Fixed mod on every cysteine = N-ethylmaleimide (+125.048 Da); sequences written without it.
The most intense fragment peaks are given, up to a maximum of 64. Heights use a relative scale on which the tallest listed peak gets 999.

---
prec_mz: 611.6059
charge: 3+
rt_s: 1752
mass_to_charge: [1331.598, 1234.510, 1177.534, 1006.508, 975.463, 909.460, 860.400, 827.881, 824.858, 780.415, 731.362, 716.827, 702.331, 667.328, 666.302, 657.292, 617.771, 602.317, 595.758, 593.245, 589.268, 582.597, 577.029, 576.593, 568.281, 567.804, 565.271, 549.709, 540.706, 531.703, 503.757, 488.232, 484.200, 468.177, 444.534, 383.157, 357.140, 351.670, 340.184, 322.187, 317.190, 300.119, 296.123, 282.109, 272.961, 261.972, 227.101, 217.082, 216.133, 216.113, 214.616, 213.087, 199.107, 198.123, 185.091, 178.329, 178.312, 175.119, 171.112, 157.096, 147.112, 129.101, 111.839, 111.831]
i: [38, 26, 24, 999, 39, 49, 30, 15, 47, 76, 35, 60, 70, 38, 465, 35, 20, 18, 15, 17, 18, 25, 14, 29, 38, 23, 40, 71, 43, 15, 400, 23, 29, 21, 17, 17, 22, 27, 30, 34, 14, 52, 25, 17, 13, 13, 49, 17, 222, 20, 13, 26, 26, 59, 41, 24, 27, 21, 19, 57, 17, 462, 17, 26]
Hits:
- SPDTTPGSDSSVHNEFR (confidence 0.99)
Formula: C75H113N23O31; Theoretical neutral mass: 1831.7973 Da; Precursor mass error: -0.8 ppm; Share of listed intensity explained: 28%; Precursor neutral mass: 1831.796 Da; Order not shown by the fragments: S8-D9, S10-V12, N14-E15
Annotated peaks:
m/z 666.302: y12^2+
m/z 702.331: y5
m/z 716.827: y13^2+
m/z 157.096: a2
m/z 300.119: b3
m/z 824.858: y15^2+
m/z 185.091: b2
m/z 565.271: y4
m/z 975.463: y8
m/z 1331.598: y12
m/z 657.292: y12-H2O^2+
m/z 322.187: y2
m/z 484.200: b5-H2O
m/z 351.670: y5^2+
m/z 582.597: y16^3+
m/z 1177.534: y10
m/z 488.232: y8^2+
m/z 357.140: int PGSD
m/z 175.119: y1
m/z 617.771: y11^2+
m/z 589.268: y10^2+
m/z 282.109: b3-H2O
m/z 383.157: b4-H2O
Likely also present: SKPELVEYEK, 2+, precursor 611.32. Ions: y1 147.112, b2 216.133, y5 667.328, y6 780.415, y7 909.460, y8 1006.508

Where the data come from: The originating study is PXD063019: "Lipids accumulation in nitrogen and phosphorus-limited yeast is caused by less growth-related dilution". Species in the dataset: Yarrowia lipolytica and Rhodotorula toruloides. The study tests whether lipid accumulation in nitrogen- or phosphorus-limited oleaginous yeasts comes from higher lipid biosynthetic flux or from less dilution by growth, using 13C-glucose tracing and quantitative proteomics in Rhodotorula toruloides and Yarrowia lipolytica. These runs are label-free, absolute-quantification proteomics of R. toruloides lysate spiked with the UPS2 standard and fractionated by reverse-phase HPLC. The enzyme used for digestion was trypsin. Fragment ions were generated by HCD.